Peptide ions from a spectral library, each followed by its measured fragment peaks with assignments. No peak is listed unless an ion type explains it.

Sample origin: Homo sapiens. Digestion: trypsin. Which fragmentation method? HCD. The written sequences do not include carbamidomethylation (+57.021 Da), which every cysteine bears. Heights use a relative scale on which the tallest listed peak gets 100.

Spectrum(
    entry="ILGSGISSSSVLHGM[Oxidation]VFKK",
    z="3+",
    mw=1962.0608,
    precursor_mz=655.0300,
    mz=[129.102, 147.113, 199.181, 227.175, 258.144, 275.208, 315.166, 422.276, 668.358, 679.875, 711.874, 725.400, 796.922, 797.427, 798.466, 836.954, 840.443, 859.949, 862.459, 868.953, 893.502, 925.495, 975.543, 1358.740, 1422.732],
    intensity=[18, 8, 100, 36, 7, 8, 9, 7, 8, 11, 32, 17, 12, 13, 8, 44, 13, 14, 19, 91, 9, 18, 11, 9, 11],
    ion=["y1-H2O", "y1", "a2", "b2", "int. LGS", "y2", "int. LGSG", "y3", "y12++", "y13-CH4SO++", "y13++", "y6", "y15++", "y15++ isotope", "y7-CH4SO", "y17-CH4SO++", "y16++", "y17-H2O++", "y7", "y17++", "y18-CH4SO++", "y18++", "y8", "y13-CH4SO", "y13"]
)
Confidence: near certain, 99%

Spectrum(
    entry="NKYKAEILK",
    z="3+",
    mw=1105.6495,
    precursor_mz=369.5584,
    mz=[129.103, 130.087, 136.076, 147.113, 201.087, 226.119, 243.145, 260.197, 292.167, 314.172, 363.882, 373.282, 406.208, 424.241, 432.764, 484.314, 488.299, 496.811, 502.319, 573.362, 701.457, 847.471, 864.516],
    intensity=[100, 34, 15, 42, 8, 14, 6, 25, 9, 10, 31, 17, 9, 6, 28, 7, 6, 20, 20, 37, 23, 9, 8],
    ion=["y1-H2O", "y1-NH3", "immonium Y", "y1", "int. AE", "b2-NH3", "b2", "y2", "int. KY", "int. AEI", "parent-NH3+++", "y3", "b3", "b7++", "y7++", "y4-H2O", "y8-NH3++", "y8++", "y4", "y5", "y6", "b7", "y7"]
)
Confidence: near certain, 99%

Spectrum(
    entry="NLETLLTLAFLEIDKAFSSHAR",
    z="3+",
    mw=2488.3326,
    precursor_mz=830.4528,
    mz=[175.119, 187.145, 200.140, 211.108, 215.140, 228.135, 243.134, 310.213, 326.171, 328.223, 344.182, 357.177, 440.214, 458.225, 470.248, 553.298, 557.280, 687.362, 704.348, 760.897, 775.386, 796.416, 852.957, 903.482, 960.024, 1016.570, 1018.507, 1067.091, 1122.605, 1260.637, 1373.723, 1520.787, 1591.828],
    intensity=[7, 8, 100, 14, 15, 59, 7, 8, 12, 6, 8, 32, 15, 14, 6, 12, 13, 8, 18, 17, 25, 23, 20, 74, 48, 20, 27, 38, 11, 29, 23, 20, 16],
    ion=["y1", "int. TL-CO", "a2", "b2-NH3", "int. TL", "b2", "int. LE", "int. TLL-H2O", "int. LET-H2O", "int. TLL", "int. LET", "b3", "b4-H2O", "b4", "y4", "b5-H2O", "y5", "y12++", "y6", "y13++", "y7", "y14++", "y15++", "y8", "y17++", "y18++", "y9", "y19++", "b20++", "y11", "y12", "y13", "y14"]
)
Confidence: near certain, 99%